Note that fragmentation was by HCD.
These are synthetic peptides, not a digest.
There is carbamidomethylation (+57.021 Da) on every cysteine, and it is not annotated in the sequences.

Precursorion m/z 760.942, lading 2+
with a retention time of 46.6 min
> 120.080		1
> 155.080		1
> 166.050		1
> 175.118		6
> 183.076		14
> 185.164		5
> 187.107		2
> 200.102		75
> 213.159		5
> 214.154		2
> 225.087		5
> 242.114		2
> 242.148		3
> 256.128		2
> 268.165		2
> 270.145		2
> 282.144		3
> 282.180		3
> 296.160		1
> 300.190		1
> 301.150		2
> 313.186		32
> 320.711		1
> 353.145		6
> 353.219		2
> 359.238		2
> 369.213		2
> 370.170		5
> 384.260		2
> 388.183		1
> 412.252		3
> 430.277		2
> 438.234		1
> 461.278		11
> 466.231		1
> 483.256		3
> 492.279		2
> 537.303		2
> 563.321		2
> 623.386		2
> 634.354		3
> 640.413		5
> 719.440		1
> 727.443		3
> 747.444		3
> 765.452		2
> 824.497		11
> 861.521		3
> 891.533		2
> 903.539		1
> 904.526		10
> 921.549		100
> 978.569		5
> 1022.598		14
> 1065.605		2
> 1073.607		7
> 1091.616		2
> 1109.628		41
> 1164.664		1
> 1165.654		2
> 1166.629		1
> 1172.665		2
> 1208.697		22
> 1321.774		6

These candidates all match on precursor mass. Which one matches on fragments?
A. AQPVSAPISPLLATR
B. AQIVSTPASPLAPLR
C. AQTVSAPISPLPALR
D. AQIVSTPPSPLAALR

Final answer: D, AQIVSTPPSPLAALR.

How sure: very high, 99%
Fragment assignments: 175.118 y1 | 183.076 b2-NH3 | 185.164 int IV-CO | 187.107 int VS | 200.102 b2 | 213.159 int IV | 214.154 int QI-CO | 242.148 int QI | 282.144 int PPS | 282.180 int PLA | 296.160 b3-NH3 | 300.190 int IVS | 313.186 b3 | 353.219 int PLAA | 359.238 y3 | 369.213 int SPLA | 384.260 a4 | 412.252 b4 | 430.277 y4 | 461.278 y9²⁺ | 492.279 int PPSPL | 537.303 int PSPLAA | 563.321 int PPSPLA | 623.386 y6-NH3 | 640.413 y6 | 727.443 y7 | 824.497 y8 | 903.539 y9-H2O | 904.526 y9-NH3 | 921.549 y9 | 1022.598 y10 | 1091.616 b11 | 1109.628 y11 | 1208.697 y12 | 1321.774 y13